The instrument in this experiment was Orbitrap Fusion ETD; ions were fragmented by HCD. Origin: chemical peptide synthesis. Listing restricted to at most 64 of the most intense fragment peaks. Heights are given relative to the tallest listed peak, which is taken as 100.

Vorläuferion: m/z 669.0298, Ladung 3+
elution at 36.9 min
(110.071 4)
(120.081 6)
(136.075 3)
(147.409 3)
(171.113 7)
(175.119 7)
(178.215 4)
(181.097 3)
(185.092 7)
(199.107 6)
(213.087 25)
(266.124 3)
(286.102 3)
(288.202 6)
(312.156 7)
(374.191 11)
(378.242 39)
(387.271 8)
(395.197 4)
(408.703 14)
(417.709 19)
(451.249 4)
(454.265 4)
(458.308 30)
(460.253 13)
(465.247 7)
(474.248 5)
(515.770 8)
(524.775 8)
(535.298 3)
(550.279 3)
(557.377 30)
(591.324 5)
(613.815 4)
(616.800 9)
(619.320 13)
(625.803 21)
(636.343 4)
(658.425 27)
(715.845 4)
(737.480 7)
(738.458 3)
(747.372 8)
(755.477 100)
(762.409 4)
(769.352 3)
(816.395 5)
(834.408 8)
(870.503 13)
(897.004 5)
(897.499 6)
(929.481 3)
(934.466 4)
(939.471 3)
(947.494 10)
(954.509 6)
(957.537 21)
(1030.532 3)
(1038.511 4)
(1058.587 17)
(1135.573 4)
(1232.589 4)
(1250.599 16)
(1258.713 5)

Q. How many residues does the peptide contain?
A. 19 amino acid residues.

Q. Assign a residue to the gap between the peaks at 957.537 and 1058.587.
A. The peaks are 101.050 apart, matching threonine (T) with residue mass 101.048.

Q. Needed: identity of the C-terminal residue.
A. That is arginine (R).

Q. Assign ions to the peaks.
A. 175.119 y(1); 288.202 y(2); 387.271 y(3); 458.308 y(4); 557.377 y(5); 658.425 y(6); 755.477 y(7); 378.242 y(7)²⁺; 870.503 y(8); 957.537 y(9); 1058.587 y(10); 762.409 y(14)²⁺; 897.004 y(17)²⁺; 954.509 y(18)²⁺; 213.087 b(2); 312.156 b(3); 619.320 b(6); 747.372 b(7); 374.191 b(7)²⁺; 834.408 b(8); 417.709 b(8)²⁺; 947.494 b(9); 474.248 b(9)²⁺; 524.775 b(10)²⁺; 1135.573 b(11); 1250.599 b(12); 625.803 b(12)²⁺; 738.458 y(7)-NH3; 816.395 b(8)-H2O; 408.703 b(8)-H2O²⁺; 929.481 b(9)-H2O; 465.247 b(9)-H2O²⁺; 1030.532 b(10)-H2O; 515.770 b(10)-H2O²⁺; 1232.589 b(12)-H2O; 616.800 b(12)-H2O²⁺; 715.845 b(14)-H2O²⁺; 185.092 a(2); 591.324 a(6); 171.113 internal GL; 181.097 internal PT-H2O; 199.107 internal PT; 266.124 internal HQ; 110.071 imm H; 897.499 y(17)²⁺ M+1

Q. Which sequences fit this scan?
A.
1. PDVGLHQSLTSDPTVAVLR (99%)